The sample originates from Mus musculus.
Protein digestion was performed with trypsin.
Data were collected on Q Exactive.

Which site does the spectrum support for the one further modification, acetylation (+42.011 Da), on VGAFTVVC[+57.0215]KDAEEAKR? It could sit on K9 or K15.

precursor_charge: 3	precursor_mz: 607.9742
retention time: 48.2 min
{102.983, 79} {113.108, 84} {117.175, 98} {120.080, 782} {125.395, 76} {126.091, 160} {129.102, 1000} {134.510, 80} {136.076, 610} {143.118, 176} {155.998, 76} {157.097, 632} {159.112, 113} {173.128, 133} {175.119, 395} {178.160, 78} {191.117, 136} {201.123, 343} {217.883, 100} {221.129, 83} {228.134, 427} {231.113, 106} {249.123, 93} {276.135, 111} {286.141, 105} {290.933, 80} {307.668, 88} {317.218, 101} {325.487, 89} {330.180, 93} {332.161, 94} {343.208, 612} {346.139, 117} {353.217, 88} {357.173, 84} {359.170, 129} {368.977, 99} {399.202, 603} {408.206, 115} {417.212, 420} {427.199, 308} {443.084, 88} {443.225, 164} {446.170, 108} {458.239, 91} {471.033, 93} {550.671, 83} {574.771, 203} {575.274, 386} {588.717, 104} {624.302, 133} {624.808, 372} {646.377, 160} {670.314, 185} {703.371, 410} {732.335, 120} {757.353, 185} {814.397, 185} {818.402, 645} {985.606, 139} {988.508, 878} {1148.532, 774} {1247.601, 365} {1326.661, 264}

site: K9 | peptide: VGAFTVVC[+57.0215]K[+42.0106]DAEEAKR. Fits K9, not K15: y6 at 703.371 and y7 at 818.402.

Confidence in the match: confident, 99%
Fragment matches:
F immonium: 120.080
K(ac)-NH3 immonium: 126.091
a2: 129.102
K(ac) immonium: 143.118
b2: 157.097
internal TV-CO: 173.128
y1: 175.119
internal TV: 201.123
internal FT-CO: 221.129
b3: 228.134
internal FT-H2O: 231.113
internal FT: 249.123
internal GAF: 276.135
internal K[+42.0106]D: 286.141
y5-H2O++: 307.668
internal K[+42.0106]DA: 357.173
internal C[+57.0215]K[+42.0106]D: 446.170
b5-H2O: 458.239
y9++: 574.771
y10++: 624.302
y6: 703.371
y7: 818.402
y8: 988.508
y9: 1148.532
y10: 1247.601